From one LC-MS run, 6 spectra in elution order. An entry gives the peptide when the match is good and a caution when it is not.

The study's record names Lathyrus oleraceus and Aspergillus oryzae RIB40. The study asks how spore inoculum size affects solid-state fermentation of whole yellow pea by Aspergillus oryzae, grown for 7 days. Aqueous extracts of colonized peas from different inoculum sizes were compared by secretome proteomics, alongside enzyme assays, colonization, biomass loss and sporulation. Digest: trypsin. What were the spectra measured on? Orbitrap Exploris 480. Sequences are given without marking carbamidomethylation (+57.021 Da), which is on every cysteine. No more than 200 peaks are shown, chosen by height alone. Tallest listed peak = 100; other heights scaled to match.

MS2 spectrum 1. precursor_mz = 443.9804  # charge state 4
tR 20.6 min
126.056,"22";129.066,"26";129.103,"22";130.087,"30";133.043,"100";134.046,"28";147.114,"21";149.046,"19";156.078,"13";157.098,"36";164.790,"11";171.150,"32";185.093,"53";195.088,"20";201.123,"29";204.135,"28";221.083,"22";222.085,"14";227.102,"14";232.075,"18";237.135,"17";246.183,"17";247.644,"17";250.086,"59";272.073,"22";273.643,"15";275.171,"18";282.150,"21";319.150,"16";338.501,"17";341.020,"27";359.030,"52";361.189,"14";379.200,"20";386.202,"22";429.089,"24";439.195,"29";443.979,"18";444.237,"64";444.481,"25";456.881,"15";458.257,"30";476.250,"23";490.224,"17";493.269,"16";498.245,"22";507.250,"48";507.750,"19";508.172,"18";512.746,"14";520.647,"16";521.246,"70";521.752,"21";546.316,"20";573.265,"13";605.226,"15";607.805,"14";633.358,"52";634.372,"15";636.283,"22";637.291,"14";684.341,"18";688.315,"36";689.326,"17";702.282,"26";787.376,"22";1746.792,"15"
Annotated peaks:
| m/z | ion |
|---|---|
| 147.114 | y1+ |
| 204.135 | y2+ |
| 275.171 | y3+ |
| 546.316 | y6+ |
| 633.358 | y7+ |
| 237.135 | b2+ |
| 439.195 | b4+ |
| 521.246 | b10++ |
| 129.103 | y1-H2O+ |
| 130.087 | y1-NH3+ |
| 443.979 | precursor++++ |
| 521.752 | b10++ isotope |
Candidates: {"HVDSIGHGTHVSGTIAGK": "90%"}
Precursor mass error: -2.3 ppm
Share of listed intensity explained: 20%
Peptide ends: one end was not made by the enzyme
Order not fixed by the main ion series: H1-V2, D3-S4, I5-H10, G13-I15

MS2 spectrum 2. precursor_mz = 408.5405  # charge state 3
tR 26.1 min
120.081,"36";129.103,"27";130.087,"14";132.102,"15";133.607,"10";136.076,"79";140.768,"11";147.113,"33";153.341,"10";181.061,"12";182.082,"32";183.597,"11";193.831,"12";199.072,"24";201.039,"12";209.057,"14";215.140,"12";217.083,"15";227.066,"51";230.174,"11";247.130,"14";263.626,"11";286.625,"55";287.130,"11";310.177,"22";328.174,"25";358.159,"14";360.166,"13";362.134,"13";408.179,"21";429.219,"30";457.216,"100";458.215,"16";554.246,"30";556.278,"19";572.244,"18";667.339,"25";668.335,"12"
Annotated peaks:
| m/z | ion |
|---|---|
| 147.113 | y1+ |
| 310.177 | y2+ |
| 554.246 | y4+ |
| 328.174 | b3+ |
| 457.216 | b4+ |
| 129.103 | y1-H2O+ |
| 130.087 | y1-NH3+ |
| 429.219 | a4+ |
| 358.159 | int. IDE |
| 136.076 | Imm-Y |
| 458.215 | b4+ isotope |
Candidates: {"RGNEVIDEYK as its M+1 isotope": "99%"}
Share of listed intensity explained: 44%
Order not fixed by the main ion series: R1-N3, V5-I6, D7-E8

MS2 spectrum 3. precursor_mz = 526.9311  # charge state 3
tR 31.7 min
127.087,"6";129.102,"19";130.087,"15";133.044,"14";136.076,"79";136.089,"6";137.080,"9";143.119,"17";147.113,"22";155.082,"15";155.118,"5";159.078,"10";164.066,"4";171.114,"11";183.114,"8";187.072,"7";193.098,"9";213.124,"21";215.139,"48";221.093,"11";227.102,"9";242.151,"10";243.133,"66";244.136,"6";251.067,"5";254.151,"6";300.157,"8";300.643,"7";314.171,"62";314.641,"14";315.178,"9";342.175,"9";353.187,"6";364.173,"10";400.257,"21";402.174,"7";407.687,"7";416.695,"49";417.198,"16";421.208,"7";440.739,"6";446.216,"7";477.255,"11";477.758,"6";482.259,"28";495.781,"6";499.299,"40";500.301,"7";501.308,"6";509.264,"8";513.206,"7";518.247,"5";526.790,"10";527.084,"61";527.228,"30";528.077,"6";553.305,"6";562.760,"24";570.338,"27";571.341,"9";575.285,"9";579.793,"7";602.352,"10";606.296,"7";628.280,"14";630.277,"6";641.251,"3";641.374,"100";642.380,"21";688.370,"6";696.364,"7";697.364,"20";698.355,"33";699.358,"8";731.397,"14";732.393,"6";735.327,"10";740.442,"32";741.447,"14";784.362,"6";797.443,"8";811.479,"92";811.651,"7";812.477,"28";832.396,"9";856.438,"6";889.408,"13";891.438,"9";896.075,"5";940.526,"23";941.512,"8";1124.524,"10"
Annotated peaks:
| m/z | ion |
|---|---|
| 147.113 | y1+ |
| 400.257 | y4+ |
| 602.352 | y6+ |
| 731.397 | y7+ |
| 446.216 | y8++ |
| 579.793 | y11++ |
| 421.208 | b3+ |
| 575.285 | b5+ |
| 688.370 | b6+ |
| 129.102 | y1-H2O+ |
| 130.087 | y1-NH3+ |
| 242.151 | y5-H2O++ |
| 133.044 | Imm-C(cam) |
| 136.076 | Imm-Y |
| 137.080 | Imm-Y isotope |
Candidates: {"YKEPGICETTPGVK": "95%"}
Precursor mass error: -2.8 ppm
Share of listed intensity explained: 16%
Peptide ends: one end was not made by the enzyme
Order not fixed by the main ion series: Y1-E3, P4-G5, P11-V13

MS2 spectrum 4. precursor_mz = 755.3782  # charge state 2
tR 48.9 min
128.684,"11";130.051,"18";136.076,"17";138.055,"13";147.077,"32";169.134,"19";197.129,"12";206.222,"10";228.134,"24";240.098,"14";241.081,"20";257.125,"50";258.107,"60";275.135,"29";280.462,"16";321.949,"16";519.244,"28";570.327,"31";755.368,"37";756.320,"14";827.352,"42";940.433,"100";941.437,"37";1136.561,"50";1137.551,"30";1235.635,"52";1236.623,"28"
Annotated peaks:
| m/z | ion |
|---|---|
| 147.077 | y1+ |
| 275.135 | y2+ |
| 570.327 | y5+ |
| 827.352 | b9+ |
| 940.433 | b10+ |
| 519.244 | b11++ |
| 1136.561 | b12+ |
| 1235.635 | b13+ |
| 130.051 | y1-NH3+ |
| 257.125 | y2-H2O+ |
| 258.107 | y2-NH3+ |
| 169.134 | int. PV-CO |
| 197.129 | int. PV |
| 228.134 | int. VQ |
| 941.437 | b10+ isotope |
Candidates: {"GSCSAGHGILPVVQQ": "90%"}
Precursor mass error: +0.9 ppm
Share of listed intensity explained: 72%
Peptide ends: one end was not made by the enzyme
Order not fixed by the main ion series: G1-I9

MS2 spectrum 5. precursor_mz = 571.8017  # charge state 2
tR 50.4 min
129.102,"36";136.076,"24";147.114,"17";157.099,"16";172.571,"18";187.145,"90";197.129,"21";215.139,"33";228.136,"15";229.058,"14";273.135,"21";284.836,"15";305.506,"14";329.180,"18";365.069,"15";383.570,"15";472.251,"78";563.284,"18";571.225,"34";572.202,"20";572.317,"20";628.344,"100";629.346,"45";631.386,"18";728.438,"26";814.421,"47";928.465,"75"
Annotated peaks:
| m/z | ion |
|---|---|
| 472.251 | y4+ |
| 628.344 | y6+ |
| 814.421 | y7+ |
| 928.465 | y8+ |
| 215.139 | b2+ |
| 329.180 | b3+ |
| 197.129 | b2-H2O+ |
| 187.145 | a2+ |
| 563.284 | precursor-NH3++ |
| 129.102 | int. GV-CO |
| 157.099 | int. GV |
| 228.136 | int. LN |
| 629.346 | y6+ isotope |
Candidates: {"TLNWGVPAER": "85%"}
Precursor mass error: +0.7 ppm
Share of listed intensity explained: 68%
Peptide ends: one end was not made by the enzyme
Order not fixed by the main ion series: T1-L2, G5-V6, P7-R10

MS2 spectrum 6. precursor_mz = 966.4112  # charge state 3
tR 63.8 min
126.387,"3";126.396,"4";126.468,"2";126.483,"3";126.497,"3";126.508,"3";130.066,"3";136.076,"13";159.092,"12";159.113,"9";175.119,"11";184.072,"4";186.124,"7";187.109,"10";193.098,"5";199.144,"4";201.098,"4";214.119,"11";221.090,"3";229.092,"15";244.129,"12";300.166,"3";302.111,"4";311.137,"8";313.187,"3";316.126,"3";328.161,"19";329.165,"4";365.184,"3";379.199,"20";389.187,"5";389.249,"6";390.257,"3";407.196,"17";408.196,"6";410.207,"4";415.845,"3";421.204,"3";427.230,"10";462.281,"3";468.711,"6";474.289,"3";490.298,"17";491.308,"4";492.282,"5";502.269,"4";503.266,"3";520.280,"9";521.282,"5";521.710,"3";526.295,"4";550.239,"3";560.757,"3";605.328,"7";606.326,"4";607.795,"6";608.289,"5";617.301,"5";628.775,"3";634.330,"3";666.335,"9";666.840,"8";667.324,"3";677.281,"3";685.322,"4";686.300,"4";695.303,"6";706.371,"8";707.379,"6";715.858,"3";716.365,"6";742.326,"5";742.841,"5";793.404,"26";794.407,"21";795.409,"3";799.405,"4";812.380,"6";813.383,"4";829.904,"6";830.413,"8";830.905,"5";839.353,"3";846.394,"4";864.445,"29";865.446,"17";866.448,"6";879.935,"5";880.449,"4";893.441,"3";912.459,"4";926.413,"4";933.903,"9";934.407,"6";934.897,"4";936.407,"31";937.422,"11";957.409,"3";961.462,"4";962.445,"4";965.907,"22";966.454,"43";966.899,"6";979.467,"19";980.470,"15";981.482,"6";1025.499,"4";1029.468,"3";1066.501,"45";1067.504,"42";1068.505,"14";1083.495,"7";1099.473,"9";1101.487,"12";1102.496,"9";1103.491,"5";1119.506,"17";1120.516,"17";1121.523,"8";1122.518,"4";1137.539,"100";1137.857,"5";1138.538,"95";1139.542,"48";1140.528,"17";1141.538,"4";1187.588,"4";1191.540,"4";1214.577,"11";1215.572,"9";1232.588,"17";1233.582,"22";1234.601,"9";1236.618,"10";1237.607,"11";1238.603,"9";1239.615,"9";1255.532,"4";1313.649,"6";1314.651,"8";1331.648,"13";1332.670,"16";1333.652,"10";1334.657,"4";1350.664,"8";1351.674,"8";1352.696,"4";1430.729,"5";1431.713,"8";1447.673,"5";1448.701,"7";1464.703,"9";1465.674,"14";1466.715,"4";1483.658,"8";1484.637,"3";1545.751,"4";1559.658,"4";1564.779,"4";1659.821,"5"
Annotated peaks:
| m/z | ion |
|---|---|
| 839.353 | y8+ |
| 936.407 | y9+ |
| 468.711 | y9++ |
| 1099.473 | y10+ |
| 550.239 | y10++ |
| 957.409 | y17++ |
| 1255.532 | b12+ |
| 1483.658 | b14+ |
| 742.326 | b14++ |
| 407.196 | y3-H2O+ |
| 1191.540 | b12-CH4SO+ |
| 136.076 | Imm-Y |
| 159.092 | Imm-W |
| 408.196 | y3-H2O+ isotope |
Candidates: {"AM(+15.99)VDEHGLDGVDIDWEYPGGNGEDYK": "35%"}